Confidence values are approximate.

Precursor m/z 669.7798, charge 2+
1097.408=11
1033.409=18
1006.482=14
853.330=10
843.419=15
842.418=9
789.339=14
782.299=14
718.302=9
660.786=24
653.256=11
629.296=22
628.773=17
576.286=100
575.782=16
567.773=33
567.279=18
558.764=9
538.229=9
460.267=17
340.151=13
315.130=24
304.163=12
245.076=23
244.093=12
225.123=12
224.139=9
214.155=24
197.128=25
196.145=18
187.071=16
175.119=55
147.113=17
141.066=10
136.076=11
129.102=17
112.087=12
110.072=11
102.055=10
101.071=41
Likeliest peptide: QLDEAEDEM[Oxidation]SR
Posterior probability: 99%
Modified residues: oxidation on M9
Elemental formula: C51H83N15O25S
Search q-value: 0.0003
From protein: Myosin-11 (nmy-1, Q20641)
Location: 1879-1889
Protein's organism: Caenorhabditis elegans
Measured neutral mass: 1337.545 Da
Residues the ladder does not order: Q1-L2, D3-E4, E8-S10
Fragment matches:
- a1, 101.07
- Imm-E, 102.06
- Imm-R-NH3, 112.09
- y1, 175.12
- a2, 214.16
- b2-H2O, 224.14
- b2-NH3, 225.12
- b3-NH3, 340.15
- y4, 538.23
- y5, 653.26
- y6-CH4SO, 718.30
- y6, 782.30
- y7-CH4SO, 789.34
- y7, 853.33
- y9-CH4SO, 1033.41
- y9, 1097.41

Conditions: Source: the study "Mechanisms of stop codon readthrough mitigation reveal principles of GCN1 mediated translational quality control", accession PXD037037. The study covers Caenorhabditis elegans and Homo sapiens. The proteins underwent trypsin digestion. Mass spectrometer: Q Exactive HF. Fragmentation method: HCD.